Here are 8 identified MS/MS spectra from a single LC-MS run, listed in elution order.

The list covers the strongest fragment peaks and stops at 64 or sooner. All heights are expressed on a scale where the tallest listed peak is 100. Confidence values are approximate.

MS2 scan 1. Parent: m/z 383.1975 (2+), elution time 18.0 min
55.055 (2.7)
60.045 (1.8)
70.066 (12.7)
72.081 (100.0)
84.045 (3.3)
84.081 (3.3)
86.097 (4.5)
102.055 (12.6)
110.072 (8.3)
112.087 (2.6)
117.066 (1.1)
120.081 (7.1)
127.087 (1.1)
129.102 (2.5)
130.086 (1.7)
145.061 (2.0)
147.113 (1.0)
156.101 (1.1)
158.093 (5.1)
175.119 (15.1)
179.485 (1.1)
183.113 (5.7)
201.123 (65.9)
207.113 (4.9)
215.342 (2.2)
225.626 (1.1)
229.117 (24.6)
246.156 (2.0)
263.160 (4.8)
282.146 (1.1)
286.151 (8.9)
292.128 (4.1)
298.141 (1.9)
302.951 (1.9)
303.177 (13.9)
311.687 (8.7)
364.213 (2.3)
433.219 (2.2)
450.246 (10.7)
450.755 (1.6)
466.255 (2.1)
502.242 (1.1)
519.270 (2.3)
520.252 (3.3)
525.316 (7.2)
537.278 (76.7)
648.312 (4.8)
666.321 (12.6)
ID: VESFGAR
Estimated confidence: 0.99
Bond coverage: 6 of 6
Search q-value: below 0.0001
Observed mass: 764.380 Da
Peak assignments:
55.055 (2.7) (?)
60.045 (1.8) (immonium S)
70.066 (12.7) (?)
72.081 (100.0) (immonium V)
84.045 (3.3) (immonium E-H2O)
84.081 (3.3) (?)
86.097 (4.5) (?)
102.055 (12.6) (immonium E)
110.072 (8.3) (?)
112.087 (2.6) (immonium R-NH3)
117.066 (1.1) (?)
120.081 (7.1) (immonium F)
127.087 (1.1) (?)
129.102 (2.5) (?)
130.086 (1.7) (?)
145.061 (2.0) (?)
147.113 (1.0) (?)
156.101 (1.1) (?)
158.093 (5.1) (y1-NH3)
175.119 (15.1) (y1)
179.485 (1.1) (?)
183.113 (5.7) (?)
201.123 (65.9) (a2)
207.113 (4.9) (?)
215.342 (2.2) (?)
225.626 (1.1) (y4++)
229.117 (24.6) (b2)
246.156 (2.0) (y2)
263.160 (4.8) (?)
282.146 (1.1) (?)
286.151 (8.9) (y3-NH3)
292.128 (4.1) (int SFG)
298.141 (1.9) (b3-H2O)
302.951 (1.9) (?)
303.177 (13.9) (y3)
311.687 (8.7) (?)
364.213 (2.3) (?)
433.219 (2.2) (y4-NH3)
450.246 (10.7) (y4)
450.755 (1.6) (?)
466.255 (2.1) (?)
502.242 (1.1) (?)
519.270 (2.3) (y5-H2O)
520.252 (3.3) (y5-NH3)
525.316 (7.2) (?)
537.278 (76.7) (y5)
648.312 (4.8) (y6-H2O)
666.321 (12.6) (y6)

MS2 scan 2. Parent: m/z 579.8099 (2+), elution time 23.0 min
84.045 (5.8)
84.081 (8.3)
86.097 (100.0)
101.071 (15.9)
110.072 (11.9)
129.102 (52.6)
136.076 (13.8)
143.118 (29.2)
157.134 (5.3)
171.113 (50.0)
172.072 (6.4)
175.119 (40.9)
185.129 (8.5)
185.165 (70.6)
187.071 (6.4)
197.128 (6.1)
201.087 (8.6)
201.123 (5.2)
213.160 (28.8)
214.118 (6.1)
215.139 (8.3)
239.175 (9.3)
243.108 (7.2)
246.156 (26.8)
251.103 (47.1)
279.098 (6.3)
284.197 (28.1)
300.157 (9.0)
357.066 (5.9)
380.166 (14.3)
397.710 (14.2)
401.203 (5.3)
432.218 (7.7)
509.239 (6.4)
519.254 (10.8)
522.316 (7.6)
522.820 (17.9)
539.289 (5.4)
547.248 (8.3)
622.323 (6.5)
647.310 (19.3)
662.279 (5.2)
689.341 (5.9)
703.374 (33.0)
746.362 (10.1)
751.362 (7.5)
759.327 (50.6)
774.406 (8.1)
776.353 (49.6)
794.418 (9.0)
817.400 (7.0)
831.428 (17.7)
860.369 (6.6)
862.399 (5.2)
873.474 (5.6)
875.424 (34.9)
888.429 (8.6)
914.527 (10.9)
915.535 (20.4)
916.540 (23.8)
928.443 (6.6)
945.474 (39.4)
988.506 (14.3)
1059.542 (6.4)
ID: VALVEQSQER
Estimated confidence: 0.99
Bond coverage: 8 of 9
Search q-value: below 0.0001
Observed mass: 1157.605 Da
Peak assignments:
84.045 (5.8) (immonium E-H2O)
84.081 (8.3) (?)
86.097 (100.0) (immonium L/I)
101.071 (15.9) (immonium Q)
110.072 (11.9) (?)
129.102 (52.6) (?)
136.076 (13.8) (?)
143.118 (29.2) (a2)
157.134 (5.3) (int AL-CO)
171.113 (50.0) (b2)
172.072 (6.4) (?)
175.119 (40.9) (y1)
185.129 (8.5) (int AL)
185.165 (70.6) (int LV-CO)
187.071 (6.4) (?)
197.128 (6.1) (?)
201.087 (8.6) (?)
201.123 (5.2) (?)
213.160 (28.8) (int LV)
214.118 (6.1) (?)
215.139 (8.3) (?)
239.175 (9.3) (?)
243.108 (7.2) (?)
246.156 (26.8) (?)
251.103 (47.1) (?)
279.098 (6.3) (?)
284.197 (28.1) (b3)
300.157 (9.0) (?)
357.066 (5.9) (?)
380.166 (14.3) (y6-NH3++)
397.710 (14.2) (?)
401.203 (5.3) (?)
432.218 (7.7) (y3)
509.239 (6.4) (?)
519.254 (10.8) (y4)
522.316 (7.6) (?)
522.820 (17.9) (?)
539.289 (5.4) (?)
547.248 (8.3) (?)
622.323 (6.5) (?)
647.310 (19.3) (y5)
662.279 (5.2) (?)
689.341 (5.9) (?)
703.374 (33.0) (?)
746.362 (10.1) (?)
751.362 (7.5) (?)
759.327 (50.6) (y6-NH3)
774.406 (8.1) (?)
776.353 (49.6) (y6)
794.418 (9.0) (?)
817.400 (7.0) (?)
831.428 (17.7) (?)
860.369 (6.6) (?)
862.399 (5.2) (?)
873.474 (5.6) (?)
875.424 (34.9) (y7)
888.429 (8.6) (?)
914.527 (10.9) (?)
915.535 (20.4) (?)
916.540 (23.8) (?)
928.443 (6.6) (?)
945.474 (39.4) (?)
988.506 (14.3) (y8)
1059.542 (6.4) (y9)
Likely also present: ADLTPDDADAR, 2+, precursor 580.27. Ions: 187.071 is b2 | 246.156 is y2 | 300.157 is b3 | 401.203 is b4 | 547.248 is y5 | 662.279 is y6 | 860.369 is y8

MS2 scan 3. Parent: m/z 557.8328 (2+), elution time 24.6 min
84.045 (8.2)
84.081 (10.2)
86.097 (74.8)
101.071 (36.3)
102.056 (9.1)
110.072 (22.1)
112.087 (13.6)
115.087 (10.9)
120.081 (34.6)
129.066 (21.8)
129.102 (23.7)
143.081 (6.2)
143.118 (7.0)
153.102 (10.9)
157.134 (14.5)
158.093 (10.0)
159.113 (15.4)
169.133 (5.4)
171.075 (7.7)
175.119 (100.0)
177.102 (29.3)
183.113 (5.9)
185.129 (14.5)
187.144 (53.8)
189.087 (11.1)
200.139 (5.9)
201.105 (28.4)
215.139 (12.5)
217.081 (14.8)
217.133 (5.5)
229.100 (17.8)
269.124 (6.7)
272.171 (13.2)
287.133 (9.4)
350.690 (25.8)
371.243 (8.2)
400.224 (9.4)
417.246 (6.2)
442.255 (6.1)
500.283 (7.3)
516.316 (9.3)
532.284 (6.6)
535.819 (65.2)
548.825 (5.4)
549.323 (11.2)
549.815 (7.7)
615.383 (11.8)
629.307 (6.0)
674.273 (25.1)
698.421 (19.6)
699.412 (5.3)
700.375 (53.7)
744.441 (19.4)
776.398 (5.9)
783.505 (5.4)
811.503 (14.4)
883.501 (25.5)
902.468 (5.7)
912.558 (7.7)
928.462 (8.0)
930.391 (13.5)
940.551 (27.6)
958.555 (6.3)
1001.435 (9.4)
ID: TIREVVIER
Estimated confidence: 0.99
Bond coverage: 7 of 8
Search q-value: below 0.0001
Observed mass: 1113.651 Da
Peak assignments:
84.045 (8.2) (immonium E-H2O)
84.081 (10.2) (?)
86.097 (74.8) (immonium L/I)
101.071 (36.3) (?)
102.056 (9.1) (immonium E)
110.072 (22.1) (?)
112.087 (13.6) (immonium R-NH3)
115.087 (10.9) (?)
120.081 (34.6) (?)
129.066 (21.8) (?)
129.102 (23.7) (?)
143.081 (6.2) (?)
143.118 (7.0) (?)
153.102 (10.9) (?)
157.134 (14.5) (?)
158.093 (10.0) (y1-NH3)
159.113 (15.4) (?)
169.133 (5.4) (?)
171.075 (7.7) (?)
175.119 (100.0) (y1)
177.102 (29.3) (?)
183.113 (5.9) (?)
185.129 (14.5) (?)
187.144 (53.8) (a2)
189.087 (11.1) (?)
200.139 (5.9) (?)
201.105 (28.4) (?)
215.139 (12.5) (b2)
217.081 (14.8) (?)
217.133 (5.5) (?)
229.100 (17.8) (?)
269.124 (6.7) (?)
272.171 (13.2) (?)
287.133 (9.4) (y2-NH3)
350.690 (25.8) (?)
371.243 (8.2) (b3)
400.224 (9.4) (y3-NH3)
417.246 (6.2) (y3)
442.255 (6.1) (y7-NH3++)
500.283 (7.3) (b4)
516.316 (9.3) (y4)
532.284 (6.6) (?)
535.819 (65.2) (?)
548.825 (5.4) (precursor-H2O++)
549.323 (11.2) (precursor-NH3++)
549.815 (7.7) (?)
615.383 (11.8) (y5)
629.307 (6.0) (?)
674.273 (25.1) (?)
698.421 (19.6) (b6)
699.412 (5.3) (?)
700.375 (53.7) (?)
744.441 (19.4) (?)
776.398 (5.9) (?)
783.505 (5.4) (a7)
811.503 (14.4) (b7)
883.501 (25.5) (y7-NH3)
902.468 (5.7) (?)
912.558 (7.7) (a8)
928.462 (8.0) (?)
930.391 (13.5) (?)
940.551 (27.6) (b8)
958.555 (6.3) (?)
1001.435 (9.4) (?)

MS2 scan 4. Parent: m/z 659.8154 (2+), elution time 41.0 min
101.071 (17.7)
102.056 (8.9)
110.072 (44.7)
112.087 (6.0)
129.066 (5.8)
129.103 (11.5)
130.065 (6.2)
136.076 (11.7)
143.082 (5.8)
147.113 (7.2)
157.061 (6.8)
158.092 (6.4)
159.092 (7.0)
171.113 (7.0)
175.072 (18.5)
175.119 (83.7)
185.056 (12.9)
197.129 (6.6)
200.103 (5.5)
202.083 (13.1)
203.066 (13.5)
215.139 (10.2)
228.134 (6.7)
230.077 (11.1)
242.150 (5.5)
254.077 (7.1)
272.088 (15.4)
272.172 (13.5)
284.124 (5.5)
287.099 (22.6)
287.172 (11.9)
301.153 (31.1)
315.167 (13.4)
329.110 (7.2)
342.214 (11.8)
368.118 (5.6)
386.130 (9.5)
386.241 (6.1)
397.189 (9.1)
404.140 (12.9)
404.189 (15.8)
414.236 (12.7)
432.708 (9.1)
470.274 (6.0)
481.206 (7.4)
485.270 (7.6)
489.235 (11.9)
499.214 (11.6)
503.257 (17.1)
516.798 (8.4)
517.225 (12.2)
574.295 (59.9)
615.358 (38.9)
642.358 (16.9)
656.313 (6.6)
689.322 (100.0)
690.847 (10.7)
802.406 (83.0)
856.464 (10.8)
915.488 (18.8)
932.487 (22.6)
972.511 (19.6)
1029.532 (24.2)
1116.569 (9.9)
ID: DSSGGLIDAVNDR
Estimated confidence: 0.99
Bond coverage: 10 of 12
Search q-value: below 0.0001
Observed mass: 1317.616 Da
Peak assignments:
101.071 (17.7) (?)
102.056 (8.9) (?)
110.072 (44.7) (?)
112.087 (6.0) (immonium R-NH3)
129.066 (5.8) (?)
129.103 (11.5) (?)
130.065 (6.2) (?)
136.076 (11.7) (?)
143.082 (5.8) (?)
147.113 (7.2) (?)
157.061 (6.8) (?)
158.092 (6.4) (y1-NH3)
159.092 (7.0) (?)
171.113 (7.0) (int GL)
175.072 (18.5) (a2)
175.119 (83.7) (y1)
185.056 (12.9) (b2-H2O)
197.129 (6.6) (?)
200.103 (5.5) (?)
202.083 (13.1) (int SGG)
203.066 (13.5) (b2)
215.139 (10.2) (?)
228.134 (6.7) (int GGL)
230.077 (11.1) (int ND)
242.150 (5.5) (?)
254.077 (7.1) (?)
272.088 (15.4) (b3-H2O)
272.172 (13.5) (?)
284.124 (5.5) (?)
287.099 (22.6) (?)
287.172 (11.9) (?)
301.153 (31.1) (?)
315.167 (13.4) (int SGGL)
329.110 (7.2) (b4-H2O)
342.214 (11.8) (?)
368.118 (5.6) (?)
386.130 (9.5) (b5-H2O)
386.241 (6.1) (?)
397.189 (9.1) (?)
404.140 (12.9) (b5)
404.189 (15.8) (y3)
414.236 (12.7) (?)
432.708 (9.1) (?)
470.274 (6.0) (?)
481.206 (7.4) (?)
485.270 (7.6) (?)
489.235 (11.9) (?)
499.214 (11.6) (b6-H2O)
503.257 (17.1) (y4)
516.798 (8.4) (?)
517.225 (12.2) (b6)
574.295 (59.9) (y5)
615.358 (38.9) (?)
642.358 (16.9) (?)
656.313 (6.6) (?)
689.322 (100.0) (y6)
690.847 (10.7) (?)
802.406 (83.0) (y7)
856.464 (10.8) (?)
915.488 (18.8) (y8)
932.487 (22.6) (?)
972.511 (19.6) (y9)
1029.532 (24.2) (y10)
1116.569 (9.9) (y11)

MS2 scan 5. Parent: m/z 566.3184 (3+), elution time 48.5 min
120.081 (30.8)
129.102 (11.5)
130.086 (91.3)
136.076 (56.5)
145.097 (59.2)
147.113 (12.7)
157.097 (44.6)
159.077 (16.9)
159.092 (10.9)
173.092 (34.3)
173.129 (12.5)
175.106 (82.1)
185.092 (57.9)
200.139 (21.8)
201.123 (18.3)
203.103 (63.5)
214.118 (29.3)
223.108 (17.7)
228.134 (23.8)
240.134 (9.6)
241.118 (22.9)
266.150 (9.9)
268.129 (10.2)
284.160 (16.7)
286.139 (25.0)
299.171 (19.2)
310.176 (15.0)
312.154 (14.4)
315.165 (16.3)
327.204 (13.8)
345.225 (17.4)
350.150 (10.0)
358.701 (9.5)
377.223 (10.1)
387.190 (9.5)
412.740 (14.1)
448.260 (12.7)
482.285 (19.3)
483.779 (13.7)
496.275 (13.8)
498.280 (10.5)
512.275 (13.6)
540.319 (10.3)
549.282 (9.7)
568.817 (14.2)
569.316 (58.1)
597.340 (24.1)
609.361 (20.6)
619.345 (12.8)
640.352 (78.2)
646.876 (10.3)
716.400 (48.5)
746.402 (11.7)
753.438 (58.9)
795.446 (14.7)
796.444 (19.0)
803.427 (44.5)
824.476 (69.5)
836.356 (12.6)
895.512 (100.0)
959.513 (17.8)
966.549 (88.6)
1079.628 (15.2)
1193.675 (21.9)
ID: TTTTVNLAAALASHGIR
Estimated confidence: 0.99
Bond coverage: 12 of 16
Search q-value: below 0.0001
Observed mass: 1695.933 Da
Peak assignments:
120.081 (30.8) (?)
129.102 (11.5) (?)
130.086 (91.3) (?)
136.076 (56.5) (?)
145.097 (59.2) (?)
147.113 (12.7) (?)
157.097 (44.6) (?)
159.077 (16.9) (int AS)
159.092 (10.9) (?)
173.092 (34.3) (?)
173.129 (12.5) (int TV-CO)
175.106 (82.1) (a2)
185.092 (57.9) (b2-H2O)
200.139 (21.8) (int NL-CO)
201.123 (18.3) (int TV)
203.103 (63.5) (b2)
214.118 (29.3) (int VN)
223.108 (17.7) (?)
228.134 (23.8) (int NL)
240.134 (9.6) (?)
241.118 (22.9) (?)
266.150 (9.9) (?)
268.129 (10.2) (?)
284.160 (16.7) (?)
286.139 (25.0) (b3-H2O)
299.171 (19.2) (int NLA)
310.176 (15.0) (?)
312.154 (14.4) (?)
315.165 (16.3) (int TVN)
327.204 (13.8) (int VNL)
345.225 (17.4) (y3)
350.150 (10.0) (?)
358.701 (9.5) (?)
377.223 (10.1) (y7++)
387.190 (9.5) (b4-H2O)
412.740 (14.1) (y8++)
448.260 (12.7) (y9++)
482.285 (19.3) (y4)
483.779 (13.7) (y10++)
496.275 (13.8) (?)
498.280 (10.5) (?)
512.275 (13.6) (?)
540.319 (10.3) (y11++)
549.282 (9.7) (?)
568.817 (14.2) (?)
569.316 (58.1) (y5)
597.340 (24.1) (y12++)
609.361 (20.6) (?)
619.345 (12.8) (?)
640.352 (78.2) (y6)
646.876 (10.3) (y13++)
716.400 (48.5) (?)
746.402 (11.7) (?)
753.438 (58.9) (y7)
795.446 (14.7) (?)
796.444 (19.0) (?)
803.427 (44.5) (?)
824.476 (69.5) (y8)
836.356 (12.6) (?)
895.512 (100.0) (y9)
959.513 (17.8) (?)
966.549 (88.6) (y10)
1079.628 (15.2) (y11)
1193.675 (21.9) (y12)

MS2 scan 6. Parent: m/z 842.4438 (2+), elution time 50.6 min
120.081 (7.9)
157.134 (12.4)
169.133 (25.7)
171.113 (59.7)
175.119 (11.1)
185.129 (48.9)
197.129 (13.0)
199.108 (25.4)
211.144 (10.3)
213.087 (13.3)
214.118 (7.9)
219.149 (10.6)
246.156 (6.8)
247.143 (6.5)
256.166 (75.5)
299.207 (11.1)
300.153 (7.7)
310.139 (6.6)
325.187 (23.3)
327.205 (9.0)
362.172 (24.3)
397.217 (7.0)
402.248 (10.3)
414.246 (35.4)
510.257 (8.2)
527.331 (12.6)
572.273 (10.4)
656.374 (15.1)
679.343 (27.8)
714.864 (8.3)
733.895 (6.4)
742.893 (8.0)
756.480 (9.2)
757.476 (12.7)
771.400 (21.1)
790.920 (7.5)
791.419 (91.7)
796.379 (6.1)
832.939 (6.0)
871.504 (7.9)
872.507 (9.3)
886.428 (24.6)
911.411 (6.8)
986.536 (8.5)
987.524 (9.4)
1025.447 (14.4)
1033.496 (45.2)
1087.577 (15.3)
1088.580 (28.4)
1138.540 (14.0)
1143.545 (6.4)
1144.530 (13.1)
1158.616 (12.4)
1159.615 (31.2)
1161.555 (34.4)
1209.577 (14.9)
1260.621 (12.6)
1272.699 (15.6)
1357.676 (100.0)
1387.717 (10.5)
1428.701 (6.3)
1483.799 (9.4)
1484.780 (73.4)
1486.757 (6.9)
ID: LAAAPVQFDDELPAAR
Estimated confidence: 0.90
Bond coverage: 13 of 15
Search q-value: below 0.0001
Observed mass: 1682.873 Da
Peak assignments:
120.081 (7.9) (immonium F)
157.134 (12.4) (a2)
169.133 (25.7) (int PV-CO)
171.113 (59.7) (?)
175.119 (11.1) (y1)
185.129 (48.9) (b2)
197.129 (13.0) (int PV)
199.108 (25.4) (?)
211.144 (10.3) (int LP)
213.087 (13.3) (?)
214.118 (7.9) (int AAA)
219.149 (10.6) (?)
246.156 (6.8) (y2)
247.143 (6.5) (?)
256.166 (75.5) (b3)
299.207 (11.1) (a4)
300.153 (7.7) (?)
310.139 (6.6) (?)
325.187 (23.3) (int PVQ)
327.205 (9.0) (b4)
362.172 (24.3) (?)
397.217 (7.0) (y4-NH3)
402.248 (10.3) (?)
414.246 (35.4) (y4)
510.257 (8.2) (?)
527.331 (12.6) (y5)
572.273 (10.4) (y10-H2O++)
656.374 (15.1) (y6)
679.343 (27.8) (y12++)
714.864 (8.3) (y13++)
733.895 (6.4) (?)
742.893 (8.0) (?)
756.480 (9.2) (?)
757.476 (12.7) (?)
771.400 (21.1) (y7)
790.920 (7.5) (?)
791.419 (91.7) (?)
796.379 (6.1) (?)
832.939 (6.0) (?)
871.504 (7.9) (?)
872.507 (9.3) (?)
886.428 (24.6) (y8)
911.411 (6.8) (?)
986.536 (8.5) (?)
987.524 (9.4) (?)
1025.447 (14.4) (?)
1033.496 (45.2) (y9)
1087.577 (15.3) (?)
1088.580 (28.4) (?)
1138.540 (14.0) (?)
1143.545 (6.4) (y10-H2O)
1144.530 (13.1) (y10-NH3)
1158.616 (12.4) (?)
1159.615 (31.2) (?)
1161.555 (34.4) (y10)
1209.577 (14.9) (?)
1260.621 (12.6) (y11)
1272.699 (15.6) (?)
1357.676 (100.0) (y12)
1387.717 (10.5) (?)
1428.701 (6.3) (y13)
1483.799 (9.4) (?)
1484.780 (73.4) (?)
1486.757 (6.9) (?)

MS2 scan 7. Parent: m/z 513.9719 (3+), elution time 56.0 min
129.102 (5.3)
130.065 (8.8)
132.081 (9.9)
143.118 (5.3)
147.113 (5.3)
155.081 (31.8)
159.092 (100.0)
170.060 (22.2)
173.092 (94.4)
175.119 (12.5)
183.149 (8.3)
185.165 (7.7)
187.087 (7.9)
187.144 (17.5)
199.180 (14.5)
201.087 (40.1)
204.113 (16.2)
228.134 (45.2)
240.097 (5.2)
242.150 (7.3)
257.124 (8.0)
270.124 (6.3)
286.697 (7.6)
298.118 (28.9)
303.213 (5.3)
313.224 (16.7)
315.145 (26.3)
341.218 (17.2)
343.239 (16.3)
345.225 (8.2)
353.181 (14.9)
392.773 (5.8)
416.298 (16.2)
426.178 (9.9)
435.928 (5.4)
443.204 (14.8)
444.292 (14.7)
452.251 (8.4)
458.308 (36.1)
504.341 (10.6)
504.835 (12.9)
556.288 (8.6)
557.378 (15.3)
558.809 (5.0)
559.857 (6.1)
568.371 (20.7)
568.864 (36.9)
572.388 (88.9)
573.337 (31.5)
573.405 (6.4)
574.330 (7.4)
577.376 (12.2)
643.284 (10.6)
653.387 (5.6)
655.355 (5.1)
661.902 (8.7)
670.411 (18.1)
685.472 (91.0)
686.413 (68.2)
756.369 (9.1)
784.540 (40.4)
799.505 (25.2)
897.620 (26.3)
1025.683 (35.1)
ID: AEWQQLVLGVLRK
Estimated confidence: 0.99
Bond coverage: 10 of 12
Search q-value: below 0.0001
Observed mass: 1538.894 Da
Peak assignments:
129.102 (5.3) (y1-H2O)
130.065 (8.8) (?)
132.081 (9.9) (?)
143.118 (5.3) (?)
147.113 (5.3) (y1)
155.081 (31.8) (?)
159.092 (100.0) (immonium W)
170.060 (22.2) (?)
173.092 (94.4) (a2)
175.119 (12.5) (?)
183.149 (8.3) (?)
185.165 (7.7) (?)
187.087 (7.9) (?)
187.144 (17.5) (?)
199.180 (14.5) (?)
201.087 (40.1) (b2)
204.113 (16.2) (?)
228.134 (45.2) (?)
240.097 (5.2) (?)
242.150 (7.3) (int QL)
257.124 (8.0) (int QQ)
270.124 (6.3) (?)
286.697 (7.6) (y5++)
298.118 (28.9) (?)
303.213 (5.3) (y2)
313.224 (16.7) (?)
315.145 (26.3) (int WQ)
341.218 (17.2) (?)
343.239 (16.3) (y6++)
345.225 (8.2) (?)
353.181 (14.9) (?)
392.773 (5.8) (y7++)
416.298 (16.2) (y3)
426.178 (9.9) (?)
435.928 (5.4) (?)
443.204 (14.8) (int WQQ)
444.292 (14.7) (?)
452.251 (8.4) (?)
458.308 (36.1) (?)
504.341 (10.6) (?)
504.835 (12.9) (y9-NH3++)
556.288 (8.6) (int WQQL)
557.378 (15.3) (?)
558.809 (5.0) (?)
559.857 (6.1) (?)
568.371 (20.7) (?)
568.864 (36.9) (y10-NH3++)
572.388 (88.9) (y5)
573.337 (31.5) (?)
573.405 (6.4) (?)
574.330 (7.4) (?)
577.376 (12.2) (y10++)
643.284 (10.6) (b5)
653.387 (5.6) (?)
655.355 (5.1) (?)
661.902 (8.7) (y11-NH3++)
670.411 (18.1) (y11++)
685.472 (91.0) (y6)
686.413 (68.2) (?)
756.369 (9.1) (b6)
784.540 (40.4) (y7)
799.505 (25.2) (?)
897.620 (26.3) (y8)
1025.683 (35.1) (y9)
Likely also present: GGLILDIGLR, 2+, precursor 513.82. Ions: 175.119 is y1 | 228.134 is b3 | 341.218 is b4 | 345.225 is y3 | 458.308 is y4 | 573.337 is y5 | 799.505 is y7

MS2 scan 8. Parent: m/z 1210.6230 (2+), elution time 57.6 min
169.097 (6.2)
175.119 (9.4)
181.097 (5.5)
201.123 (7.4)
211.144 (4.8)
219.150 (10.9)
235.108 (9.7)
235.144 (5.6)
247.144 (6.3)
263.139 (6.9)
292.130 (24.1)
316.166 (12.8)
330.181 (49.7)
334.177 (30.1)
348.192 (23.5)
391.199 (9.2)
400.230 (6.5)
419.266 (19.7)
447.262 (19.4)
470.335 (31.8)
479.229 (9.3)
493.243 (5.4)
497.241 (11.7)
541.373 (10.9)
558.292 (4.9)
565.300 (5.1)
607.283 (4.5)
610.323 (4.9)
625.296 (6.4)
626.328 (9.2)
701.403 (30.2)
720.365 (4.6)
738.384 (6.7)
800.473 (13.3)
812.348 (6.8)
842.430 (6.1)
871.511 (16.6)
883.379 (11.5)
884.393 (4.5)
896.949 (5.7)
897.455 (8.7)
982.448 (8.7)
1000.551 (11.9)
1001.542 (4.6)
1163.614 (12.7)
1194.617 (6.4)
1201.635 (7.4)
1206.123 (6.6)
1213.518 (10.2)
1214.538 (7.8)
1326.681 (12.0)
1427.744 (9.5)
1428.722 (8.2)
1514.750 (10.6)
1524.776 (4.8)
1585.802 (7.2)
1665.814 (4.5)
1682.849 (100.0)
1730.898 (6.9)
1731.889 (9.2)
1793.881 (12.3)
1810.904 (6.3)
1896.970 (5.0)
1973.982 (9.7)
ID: ISFVYQPASTYYEAVC[Carbamidomethyl]APLLK
Estimated confidence: 0.90
Bond coverage: 15 of 20
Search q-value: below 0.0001
Observed mass: 2419.231 Da
Peak assignments:
169.097 (6.2) (int PA)
175.119 (9.4) (?)
181.097 (5.5) (?)
201.123 (7.4) (b2)
211.144 (4.8) (int PL)
219.150 (10.9) (int FV-CO)
235.108 (9.7) (int SF)
235.144 (5.6) (int VY-CO)
247.144 (6.3) (int FV)
263.139 (6.9) (int VY)
292.130 (24.1) (int YQ)
316.166 (12.8) (int SFV-H2O)
330.181 (49.7) (b3-H2O)
334.177 (30.1) (int SFV)
348.192 (23.5) (b3)
391.199 (9.2) (int VYQ)
400.230 (6.5) (?)
419.266 (19.7) (a4)
447.262 (19.4) (b4)
470.335 (31.8) (y4)
479.229 (9.3) (?)
493.243 (5.4) (?)
497.241 (11.7) (int SFVY)
541.373 (10.9) (y5)
558.292 (4.9) (?)
565.300 (5.1) (?)
607.283 (4.5) (?)
610.323 (4.9) (b5)
625.296 (6.4) (?)
626.328 (9.2) (?)
701.403 (30.2) (y6)
720.365 (4.6) (b6-H2O)
738.384 (6.7) (b6)
800.473 (13.3) (y7)
812.348 (6.8) (?)
842.430 (6.1) (?)
871.511 (16.6) (y8)
883.379 (11.5) (?)
884.393 (4.5) (?)
896.949 (5.7) (y16-H2O++)
897.455 (8.7) (y16-H2O++ iso1)
982.448 (8.7) (?)
1000.551 (11.9) (y9)
1001.542 (4.6) (?)
1163.614 (12.7) (y10)
1194.617 (6.4) (?)
1201.635 (7.4) (?)
1206.123 (6.6) (?)
1213.518 (10.2) (?)
1214.538 (7.8) (?)
1326.681 (12.0) (y11)
1427.744 (9.5) (?)
1428.722 (8.2) (?)
1514.750 (10.6) (y13)
1524.776 (4.8) (?)
1585.802 (7.2) (y14)
1665.814 (4.5) (y15-NH3)
1682.849 (100.0) (y15)
1730.898 (6.9) (?)
1731.889 (9.2) (?)
1793.881 (12.3) (y16-NH3)
1810.904 (6.3) (y16)
1896.970 (5.0) (?)
1973.982 (9.7) (y17)

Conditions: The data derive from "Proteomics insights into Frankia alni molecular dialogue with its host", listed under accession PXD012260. The material is from Frankia alni ACN14a. Proteomic profiling of the nitrogen-fixing actinobacterium Frankia alni ACN14a to define proteins involved in its molecular dialogue with its actinorhizal plant host. Protease used: trypsin. MS instrument: Q Exactive.